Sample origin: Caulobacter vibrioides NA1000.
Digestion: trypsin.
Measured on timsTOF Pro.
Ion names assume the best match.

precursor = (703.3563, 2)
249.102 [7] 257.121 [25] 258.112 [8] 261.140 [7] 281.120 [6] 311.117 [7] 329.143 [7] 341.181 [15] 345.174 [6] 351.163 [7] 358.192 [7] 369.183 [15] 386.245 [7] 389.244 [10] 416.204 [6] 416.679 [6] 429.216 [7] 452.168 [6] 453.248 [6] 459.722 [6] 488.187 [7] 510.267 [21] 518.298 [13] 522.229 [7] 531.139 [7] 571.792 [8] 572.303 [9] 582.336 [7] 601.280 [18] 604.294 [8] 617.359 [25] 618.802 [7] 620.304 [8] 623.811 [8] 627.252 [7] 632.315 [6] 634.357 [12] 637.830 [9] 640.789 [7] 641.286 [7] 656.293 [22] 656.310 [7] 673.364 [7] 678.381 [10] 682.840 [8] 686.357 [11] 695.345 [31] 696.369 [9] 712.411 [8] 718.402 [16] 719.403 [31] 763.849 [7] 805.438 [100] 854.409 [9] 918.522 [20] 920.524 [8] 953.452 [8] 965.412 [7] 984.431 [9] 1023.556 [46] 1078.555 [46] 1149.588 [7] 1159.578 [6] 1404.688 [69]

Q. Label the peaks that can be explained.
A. 389.244 y3; 518.298 y4; 617.359 y5; 718.402 y6; 805.438 y7; 918.522 y8; 1078.555 y9; 1149.588 y10; 632.315 y11^2; 257.121 b3; 488.187 b5; 601.280 b6; 623.811 y11-17^2

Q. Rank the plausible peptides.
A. AANAC(cam)LSTVETLR
Match confidence: 99%

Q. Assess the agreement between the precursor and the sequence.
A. m/z calculated: 703.3588. Resulting error: -3.6 ppm.

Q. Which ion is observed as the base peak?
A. m/z 805.438 is identified as y7, representing the last 7 residues (STVETLR), charge 1+.